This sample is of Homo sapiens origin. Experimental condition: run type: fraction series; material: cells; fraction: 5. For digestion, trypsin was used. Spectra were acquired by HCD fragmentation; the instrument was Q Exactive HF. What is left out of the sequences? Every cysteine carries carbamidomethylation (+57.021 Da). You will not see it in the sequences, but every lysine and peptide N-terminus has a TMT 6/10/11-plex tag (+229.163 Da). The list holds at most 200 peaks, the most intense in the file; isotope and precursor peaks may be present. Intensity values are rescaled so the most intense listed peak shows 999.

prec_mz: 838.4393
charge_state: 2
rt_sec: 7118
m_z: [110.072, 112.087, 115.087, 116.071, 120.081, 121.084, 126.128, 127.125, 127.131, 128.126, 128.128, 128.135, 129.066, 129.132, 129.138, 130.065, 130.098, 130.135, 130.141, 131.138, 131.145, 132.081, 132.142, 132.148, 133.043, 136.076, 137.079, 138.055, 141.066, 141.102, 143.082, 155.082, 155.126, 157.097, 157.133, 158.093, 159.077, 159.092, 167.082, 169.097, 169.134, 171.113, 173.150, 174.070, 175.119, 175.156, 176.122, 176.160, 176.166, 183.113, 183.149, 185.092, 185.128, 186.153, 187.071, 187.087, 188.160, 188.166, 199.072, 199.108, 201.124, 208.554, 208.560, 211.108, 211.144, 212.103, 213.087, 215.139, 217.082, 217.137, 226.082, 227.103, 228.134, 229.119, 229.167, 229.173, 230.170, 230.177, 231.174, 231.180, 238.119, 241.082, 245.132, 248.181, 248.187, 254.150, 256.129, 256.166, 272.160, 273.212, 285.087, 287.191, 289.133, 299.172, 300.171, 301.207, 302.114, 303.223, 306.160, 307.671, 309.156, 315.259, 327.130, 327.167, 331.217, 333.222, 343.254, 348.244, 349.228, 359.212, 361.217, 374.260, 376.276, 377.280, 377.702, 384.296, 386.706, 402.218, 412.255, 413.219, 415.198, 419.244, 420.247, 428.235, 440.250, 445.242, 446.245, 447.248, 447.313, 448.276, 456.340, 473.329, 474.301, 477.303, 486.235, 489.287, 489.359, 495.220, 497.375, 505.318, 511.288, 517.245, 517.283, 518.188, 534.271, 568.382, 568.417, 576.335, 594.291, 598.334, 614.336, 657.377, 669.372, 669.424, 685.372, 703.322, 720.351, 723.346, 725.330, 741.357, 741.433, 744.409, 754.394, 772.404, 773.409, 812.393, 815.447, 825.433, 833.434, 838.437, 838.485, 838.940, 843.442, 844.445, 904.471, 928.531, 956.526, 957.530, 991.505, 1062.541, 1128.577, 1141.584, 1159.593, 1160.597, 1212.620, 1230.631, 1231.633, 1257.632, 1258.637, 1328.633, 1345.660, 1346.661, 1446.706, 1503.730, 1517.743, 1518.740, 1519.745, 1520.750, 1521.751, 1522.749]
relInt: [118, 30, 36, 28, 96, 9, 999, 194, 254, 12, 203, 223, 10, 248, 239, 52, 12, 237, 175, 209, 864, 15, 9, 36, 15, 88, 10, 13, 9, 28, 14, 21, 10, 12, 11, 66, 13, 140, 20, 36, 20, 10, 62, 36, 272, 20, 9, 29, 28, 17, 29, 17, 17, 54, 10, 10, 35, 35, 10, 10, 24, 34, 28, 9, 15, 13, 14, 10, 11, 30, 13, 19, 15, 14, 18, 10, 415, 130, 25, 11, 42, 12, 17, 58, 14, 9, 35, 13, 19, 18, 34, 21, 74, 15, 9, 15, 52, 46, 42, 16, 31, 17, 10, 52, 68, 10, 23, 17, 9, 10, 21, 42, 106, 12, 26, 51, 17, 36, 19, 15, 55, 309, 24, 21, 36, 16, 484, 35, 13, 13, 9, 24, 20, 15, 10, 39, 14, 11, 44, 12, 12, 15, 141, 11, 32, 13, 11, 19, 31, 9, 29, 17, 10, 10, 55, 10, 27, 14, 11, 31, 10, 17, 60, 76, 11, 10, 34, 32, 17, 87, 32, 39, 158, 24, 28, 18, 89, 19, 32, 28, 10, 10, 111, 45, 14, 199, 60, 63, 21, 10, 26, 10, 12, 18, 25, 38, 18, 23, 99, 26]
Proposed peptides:
- TDAPASALWDIMR: 99%
Monoisotopic mass: 1674.8602 Da | Mass error: +2.3 ppm | Matched intensity: 75% | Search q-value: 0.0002 | From protein: tRNA (guanine(26)-N(2))-dimethyltransferase (TRMT1, Q9NXH9) | Position in protein: 488-500 | Taxon: Homo sapiens | Order taken from the database: none
Matched peaks:
m/z 112.087: Imm-R-NH3
m/z 126.128: tag reporter
m/z 127.125: tag reporter
m/z 127.131: tag reporter
m/z 128.126: tag reporter
m/z 128.128: tag reporter
m/z 128.135: tag reporter
m/z 129.132: tag reporter
m/z 129.138: tag reporter
m/z 130.135: tag reporter
m/z 130.141: tag reporter
m/z 131.138: tag reporter
m/z 131.145: tag reporter
m/z 132.142: tag reporter M+1
m/z 132.148: tag reporter M+1
m/z 141.066: int. AS-H2O
m/z 141.102: int. AP-CO
m/z 157.133: int. AL-CO
m/z 158.093: y1-NH3
m/z 159.077: int. AS
m/z 159.092: Imm-W
m/z 169.097: int. AP
m/z 175.119: y1
m/z 176.122: y1 M+1
m/z 185.128: int. AL
m/z 187.071: int. DA
m/z 201.124: int. DI-CO
m/z 217.137: int. IM-CO
m/z 229.119: int. DI
m/z 230.170: cleaved tag
m/z 231.174: cleaved tag M+1
m/z 238.119: int. PAS-H2O
m/z 245.132: int. IM
m/z 254.150: int. SAL-H2O
m/z 256.129: int. PAS
m/z 272.160: int. SAL
m/z 289.133: y2-NH3
m/z 300.171: int. LW
m/z 302.114: int. WD
m/z 303.223: a1
m/z 306.160: y2
m/z 327.167: int. APAS
m/z 331.217: b1
m/z 402.218: y3-NH3
m/z 415.198: int. LWD
m/z 419.244: y3
m/z 420.247: y3 M+1
m/z 428.235: b2-H2O
m/z 440.250: int. PASAL
m/z 446.245: b2
m/z 447.248: b2 M+1
m/z 486.235: int. ALWD
m/z 489.287: a3
m/z 517.245: y4-NH3
m/z 517.283: b3
m/z 534.271: y4
m/z 614.336: b4
m/z 657.377: a5
m/z 685.372: b5
m/z 703.322: y5-NH3
m/z 720.351: y5
m/z 744.409: a6
m/z 754.394: b6-H2O
m/z 772.404: b6
m/z 773.409: b6 M+1
m/z 815.447: a7
m/z 825.433: b7-H2O
m/z 833.434: y6
m/z 838.437: p^2
m/z 838.940: p^2 M+1
m/z 843.442: b7
m/z 844.445: b7 M+1
m/z 904.471: y7
m/z 928.531: a8
m/z 956.526: b8
m/z 957.530: b8 M+1
m/z 991.505: y8
m/z 1062.541: y9
m/z 1141.584: y10-H2O
m/z 1159.593: y10
m/z 1160.597: y10 M+1
m/z 1212.620: y11-H2O
m/z 1230.631: y11
m/z 1231.633: y11 M+1
m/z 1257.632: b10
m/z 1258.637: b10 M+1
m/z 1328.633: y12-NH3
m/z 1345.660: y12
m/z 1346.661: y12 M+1